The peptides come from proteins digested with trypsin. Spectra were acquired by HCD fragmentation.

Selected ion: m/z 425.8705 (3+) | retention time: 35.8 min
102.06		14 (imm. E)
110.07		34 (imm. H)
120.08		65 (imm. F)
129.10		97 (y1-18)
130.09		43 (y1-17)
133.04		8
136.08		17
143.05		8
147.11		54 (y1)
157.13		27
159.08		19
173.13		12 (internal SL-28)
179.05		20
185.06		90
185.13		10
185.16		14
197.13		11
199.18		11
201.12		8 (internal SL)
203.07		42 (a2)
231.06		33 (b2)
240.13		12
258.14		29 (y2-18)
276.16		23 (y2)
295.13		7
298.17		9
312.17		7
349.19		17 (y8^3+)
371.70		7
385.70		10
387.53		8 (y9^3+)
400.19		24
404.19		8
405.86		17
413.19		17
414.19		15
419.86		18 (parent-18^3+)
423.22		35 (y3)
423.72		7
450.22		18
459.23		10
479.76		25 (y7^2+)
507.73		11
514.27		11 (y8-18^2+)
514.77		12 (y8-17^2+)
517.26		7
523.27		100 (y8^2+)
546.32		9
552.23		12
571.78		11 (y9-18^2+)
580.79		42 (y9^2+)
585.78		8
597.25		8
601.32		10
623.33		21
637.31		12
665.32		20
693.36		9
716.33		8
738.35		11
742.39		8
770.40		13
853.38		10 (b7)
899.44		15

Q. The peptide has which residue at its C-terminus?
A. Lysine, symbol K.

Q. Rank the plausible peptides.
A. {"DDSLREHFEK": "almost certain, 99%"}